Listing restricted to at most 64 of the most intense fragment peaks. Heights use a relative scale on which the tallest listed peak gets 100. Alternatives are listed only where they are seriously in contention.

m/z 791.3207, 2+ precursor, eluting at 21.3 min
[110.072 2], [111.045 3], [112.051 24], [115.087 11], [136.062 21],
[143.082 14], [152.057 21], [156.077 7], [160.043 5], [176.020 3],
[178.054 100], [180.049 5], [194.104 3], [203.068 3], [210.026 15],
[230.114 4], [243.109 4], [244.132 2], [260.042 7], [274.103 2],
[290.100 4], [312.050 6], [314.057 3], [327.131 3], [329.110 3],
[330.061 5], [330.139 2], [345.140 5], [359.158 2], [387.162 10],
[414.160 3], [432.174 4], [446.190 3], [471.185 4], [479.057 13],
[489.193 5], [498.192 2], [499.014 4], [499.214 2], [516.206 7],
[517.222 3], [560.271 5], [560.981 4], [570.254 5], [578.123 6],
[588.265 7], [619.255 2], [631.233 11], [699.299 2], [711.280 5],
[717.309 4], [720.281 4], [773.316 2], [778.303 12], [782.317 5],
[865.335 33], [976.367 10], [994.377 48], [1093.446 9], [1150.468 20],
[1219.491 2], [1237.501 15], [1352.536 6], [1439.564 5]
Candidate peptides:
* AASDSGVESFDEGSSH	almost certain
Precursor error: +2.6 ppm
Bonds covered: 14 of 15
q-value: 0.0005
Source protein: Epidermal growth factor receptor kinase substrate 8 (EPS8, Q12929)
Species: Homo sapiens
Neutral mass: 1580.627 Da
Cleavage: one end was not made by the enzyme
Fragment matches: 110.072: imm(H), 115.087: a2, 143.082: b2, 156.077: y1, 203.068: internal-SD, 230.114: b3, 243.109: y2, 244.132: internal-SGV, 274.103: internal-ASD, 290.100: internal-SDS, 327.131: b4-H2O, 330.139: y3, 345.140: b4, 359.158: internal-DSGV, 387.162: y4, 414.160: b5-H2O, 432.174: b5, 471.185: b6-H2O, 489.193: b6, 498.192: y5-H2O, 516.206: y5, 560.271: a7, 570.254: b7-H2O, 588.265: b7, 619.255: y12^2, 631.233: y6, 699.299: b8-H2O, 711.280: y14-H2O^2, 717.309: b8, 720.281: y14^2, 778.303: y7, 782.317: parent-H2O^2, 865.335: y8, 976.367: y9-H2O, 994.377: y9, 1093.446: y10, 1150.468: y11, 1219.491: y12-H2O, 1237.501: y12, 1352.536: y13, 1439.564: y14

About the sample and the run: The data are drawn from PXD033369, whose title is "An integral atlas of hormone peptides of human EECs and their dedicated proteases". In terms of species, the sample is from Homo sapiens. Experimental condition: genotype: PCSK2 knockout. Digestion was done with trypsin. Instrument: Orbitrap Exploris 480.